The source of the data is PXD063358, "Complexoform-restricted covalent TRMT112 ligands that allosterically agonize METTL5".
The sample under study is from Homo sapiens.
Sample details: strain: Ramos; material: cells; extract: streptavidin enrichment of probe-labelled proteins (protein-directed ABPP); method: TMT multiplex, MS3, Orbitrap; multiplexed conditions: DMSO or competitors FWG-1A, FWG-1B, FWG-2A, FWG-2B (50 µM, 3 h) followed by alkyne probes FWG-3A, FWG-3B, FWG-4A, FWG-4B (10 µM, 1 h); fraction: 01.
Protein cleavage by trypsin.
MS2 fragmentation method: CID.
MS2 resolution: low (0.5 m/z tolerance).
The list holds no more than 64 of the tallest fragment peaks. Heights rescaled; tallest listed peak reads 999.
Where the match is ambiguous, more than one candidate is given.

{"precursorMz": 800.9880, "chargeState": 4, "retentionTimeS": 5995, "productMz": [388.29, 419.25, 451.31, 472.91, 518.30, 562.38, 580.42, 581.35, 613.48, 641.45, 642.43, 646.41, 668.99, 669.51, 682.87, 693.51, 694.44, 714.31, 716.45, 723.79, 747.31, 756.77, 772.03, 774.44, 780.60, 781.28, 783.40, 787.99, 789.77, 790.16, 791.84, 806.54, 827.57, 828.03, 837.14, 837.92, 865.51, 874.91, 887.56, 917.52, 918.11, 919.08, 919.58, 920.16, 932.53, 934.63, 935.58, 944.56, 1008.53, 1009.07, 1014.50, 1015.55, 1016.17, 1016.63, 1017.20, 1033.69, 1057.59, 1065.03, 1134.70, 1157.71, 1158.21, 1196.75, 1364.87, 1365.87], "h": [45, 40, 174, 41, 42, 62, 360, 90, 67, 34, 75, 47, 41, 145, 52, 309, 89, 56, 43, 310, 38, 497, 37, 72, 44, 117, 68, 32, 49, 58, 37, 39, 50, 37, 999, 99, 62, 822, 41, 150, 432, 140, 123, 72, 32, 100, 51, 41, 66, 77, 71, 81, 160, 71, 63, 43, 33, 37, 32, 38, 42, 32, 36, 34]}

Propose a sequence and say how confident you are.
(tmtpro)-NVQQIGILK(tmtpro)PHPAYVQLLEK(tmtpro) [0.99]

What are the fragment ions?
451.31: y1
580.42: y2
693.51: y3
806.54: y4
934.63: y5
1033.69: y6
1196.75: y7
1364.87: y9
1016.17: y12(2+)
1157.71: y15(2+)
419.25: b1
518.30: b2
646.41: b3
774.44: b4
887.56: b5
944.56: b6
1057.59: b7
669.51: b13(3+)
723.79: b14(3+)
756.77: b15(3+)
837.14: b17(3+)
874.91: b18(3+)
562.38: y2-H2O
917.52: y5-NH3 or b19(3+)
581.35: y2 13C
694.44: y3 13C
935.58: y5 13C
1365.87: y9 13C